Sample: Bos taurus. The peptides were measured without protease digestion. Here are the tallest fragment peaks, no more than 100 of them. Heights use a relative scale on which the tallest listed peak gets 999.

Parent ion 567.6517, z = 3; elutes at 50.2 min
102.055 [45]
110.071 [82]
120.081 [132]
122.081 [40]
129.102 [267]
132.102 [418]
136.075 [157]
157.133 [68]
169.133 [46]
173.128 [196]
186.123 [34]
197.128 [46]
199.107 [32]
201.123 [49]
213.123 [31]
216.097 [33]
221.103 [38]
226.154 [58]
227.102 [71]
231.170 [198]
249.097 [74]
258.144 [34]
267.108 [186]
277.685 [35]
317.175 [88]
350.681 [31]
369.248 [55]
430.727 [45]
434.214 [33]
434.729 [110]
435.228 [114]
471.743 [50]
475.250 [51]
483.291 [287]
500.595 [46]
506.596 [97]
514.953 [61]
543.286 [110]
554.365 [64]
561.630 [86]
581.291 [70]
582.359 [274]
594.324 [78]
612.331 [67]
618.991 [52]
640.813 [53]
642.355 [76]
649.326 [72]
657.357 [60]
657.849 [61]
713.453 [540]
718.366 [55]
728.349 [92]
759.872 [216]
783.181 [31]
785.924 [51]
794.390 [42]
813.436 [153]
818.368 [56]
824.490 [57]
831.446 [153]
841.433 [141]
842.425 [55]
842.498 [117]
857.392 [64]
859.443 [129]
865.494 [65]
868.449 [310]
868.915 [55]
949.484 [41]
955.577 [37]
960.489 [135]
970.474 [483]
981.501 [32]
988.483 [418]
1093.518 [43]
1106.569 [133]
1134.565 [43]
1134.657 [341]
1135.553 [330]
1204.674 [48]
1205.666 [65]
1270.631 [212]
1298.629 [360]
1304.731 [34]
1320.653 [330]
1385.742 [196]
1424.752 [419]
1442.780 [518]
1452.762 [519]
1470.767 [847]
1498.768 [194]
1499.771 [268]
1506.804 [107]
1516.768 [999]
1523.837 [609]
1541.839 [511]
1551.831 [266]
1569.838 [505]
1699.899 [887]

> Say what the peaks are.
132.102 is y1 | 231.170 is y2 | 713.453 is y7 | 842.498 is y8 | 955.577 is y9 | 267.108 is b2 | 859.443 is b7 | 988.483 is b8 | 657.849 is b11++ | 1470.767 is b13 | 1569.838 is b14 | 369.248 is y4-H2O | 824.490 is y8-H2O | 249.097 is b2-H2O | 434.214 is b4-H2O | 728.349 is b6-H2O | 841.433 is b7-H2O | 842.425 is b7-NH3 | 970.474 is b8-H2O | 649.326 is b11-NH3++ | 1452.762 is b13-H2O | 1551.831 is b14-H2O | 102.055 is a1 | 831.446 is a7 | 960.489 is a8 | 1442.780 is a13 | 1541.839 is a14 | 258.144 is int. TGV | 483.291 is int. PKTGV | 582.359 is int. PKTGVV | 110.071 is immonium H | 120.081 is immonium F

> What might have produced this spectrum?
1. EHGKFFIEPKTGVVL	99%

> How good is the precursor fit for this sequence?
Error +2.1 ppm vs. calculated m/z 567.6505.

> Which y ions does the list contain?
y1, y2, y7, y8 and y9.

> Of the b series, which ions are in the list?
b2, b7, b8, b11, b13 and b14.

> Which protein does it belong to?
FAT atypical cadherin 1 (FAT1, A0A3Q1M5W5), residues 1296 to 1310.